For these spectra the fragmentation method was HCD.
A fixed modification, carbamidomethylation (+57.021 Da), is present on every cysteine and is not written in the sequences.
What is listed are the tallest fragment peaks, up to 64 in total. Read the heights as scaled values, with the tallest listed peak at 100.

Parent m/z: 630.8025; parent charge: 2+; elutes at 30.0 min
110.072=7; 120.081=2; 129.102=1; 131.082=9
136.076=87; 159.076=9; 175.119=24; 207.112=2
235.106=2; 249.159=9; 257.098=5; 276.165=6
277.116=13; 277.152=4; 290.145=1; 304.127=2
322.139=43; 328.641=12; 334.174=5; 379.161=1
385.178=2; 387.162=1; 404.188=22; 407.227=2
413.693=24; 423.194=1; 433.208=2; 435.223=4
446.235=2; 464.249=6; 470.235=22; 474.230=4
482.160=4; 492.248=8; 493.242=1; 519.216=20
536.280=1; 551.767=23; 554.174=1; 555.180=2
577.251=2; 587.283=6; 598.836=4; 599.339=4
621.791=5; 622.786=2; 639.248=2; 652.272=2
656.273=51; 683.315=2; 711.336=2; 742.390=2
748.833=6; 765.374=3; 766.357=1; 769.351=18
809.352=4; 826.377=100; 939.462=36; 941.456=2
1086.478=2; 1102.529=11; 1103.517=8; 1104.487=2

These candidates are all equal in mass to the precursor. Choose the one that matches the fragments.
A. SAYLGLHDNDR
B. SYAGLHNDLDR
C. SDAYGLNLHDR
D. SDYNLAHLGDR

Choose A, SAYLGLHDNDR. Matched fragment ions of the b and y series: 20 for A, 11 for B, 4 for C and 4 for D.

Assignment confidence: 0.99
Peaks accounted for:
ion	m/z
imm H	110.07
a2	131.08
imm Y	136.08
b2	159.08
y1	175.12
AY-CO internal	207.11
AY internal	235.11
YL-CO internal	249.16
YL internal	277.15
y2	290.15
b3-H2O	304.13
b3	322.14
y5²⁺	328.64
YLG internal	334.17
y3-NH3	387.16
y3	404.19
a4	407.23
y7²⁺	413.69
b4	435.22
a5	464.25
y8²⁺	470.24
b5-H2O	474.23
HDND internal	482.16
b5	492.25
y4	519.22
y9²⁺	551.77
y10²⁺	587.28
precursor-H2O²⁺	621.79
y5-NH3	639.25
y5	656.27
b7	742.39
y6	769.35
y7-NH3	809.35
y7	826.38
y8	939.46
b10	1086.48
y9	1102.53